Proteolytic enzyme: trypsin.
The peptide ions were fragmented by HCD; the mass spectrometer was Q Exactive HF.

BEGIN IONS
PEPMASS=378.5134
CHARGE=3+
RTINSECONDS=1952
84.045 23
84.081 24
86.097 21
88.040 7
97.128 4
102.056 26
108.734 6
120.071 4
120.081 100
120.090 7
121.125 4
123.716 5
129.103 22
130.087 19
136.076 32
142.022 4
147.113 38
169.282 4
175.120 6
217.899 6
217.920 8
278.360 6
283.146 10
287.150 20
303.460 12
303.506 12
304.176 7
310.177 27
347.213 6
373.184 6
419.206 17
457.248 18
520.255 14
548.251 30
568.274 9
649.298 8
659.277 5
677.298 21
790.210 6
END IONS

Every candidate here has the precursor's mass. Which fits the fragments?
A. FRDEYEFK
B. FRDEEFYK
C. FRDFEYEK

Answer B: FRDEEFYK. Matches (b and y ions) = 4 for A, 7 for B and 3 for C.

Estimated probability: 0.99
What each peak is: 147.11 is y1+, 310.18 is y2+, 457.25 is y3+, 304.18 is b2+, 419.21 is b3+, 548.25 is b4+, 677.30 is b5+, 129.10 is y1-H2O+, 130.09 is y1-NH3+, 568.27 is y4-H2O+, 287.15 is b2-NH3+, 659.28 is b5-H2O+, 520.26 is a4+, 649.30 is a5+, 84.05 is imm E-H2O, 84.08 is imm K-NH3, 88.04 is imm D, 102.06 is imm E, 120.08 is imm F, 136.08 is imm Y